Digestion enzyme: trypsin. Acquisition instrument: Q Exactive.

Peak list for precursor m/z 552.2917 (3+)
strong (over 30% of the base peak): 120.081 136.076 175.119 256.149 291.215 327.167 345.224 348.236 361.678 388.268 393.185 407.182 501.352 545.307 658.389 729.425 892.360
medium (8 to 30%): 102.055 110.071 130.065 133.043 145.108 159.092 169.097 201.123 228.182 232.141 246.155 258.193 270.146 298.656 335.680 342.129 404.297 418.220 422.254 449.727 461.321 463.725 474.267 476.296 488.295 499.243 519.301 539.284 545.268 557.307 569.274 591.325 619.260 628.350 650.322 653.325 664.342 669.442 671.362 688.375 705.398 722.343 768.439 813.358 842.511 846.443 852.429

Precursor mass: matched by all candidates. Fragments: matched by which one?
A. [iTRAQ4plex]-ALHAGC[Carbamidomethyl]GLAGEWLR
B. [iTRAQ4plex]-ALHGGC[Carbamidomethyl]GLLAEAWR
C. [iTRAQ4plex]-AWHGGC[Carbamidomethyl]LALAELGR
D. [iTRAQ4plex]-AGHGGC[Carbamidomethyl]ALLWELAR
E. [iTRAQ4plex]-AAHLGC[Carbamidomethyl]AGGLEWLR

Candidate C. Ion types: b and y; matched: 1 for A, 1 for B, 17 for C, 2 for D and 1 for E.

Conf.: 99%
Fragment assignments: 407.182 = b6 2+, 545.307 = y5, 729.425 = y7, 658.389 = y6, 175.119 = y1, 345.224 = y3, 327.167 = b5 2+, 145.108 = tag ion, 474.267 = y4, 298.656 = b4 2+, 110.071 = Imm-H, 270.146 = b3 2+, 463.725 = b7 2+, 499.243 = b8 2+, 842.511 = y8, 133.043 = Imm-C(cam), 539.284 = b3, 813.358 = b6, 159.092 = Imm-W, 653.325 = b5, 102.055 = Imm-E, 232.141 = y2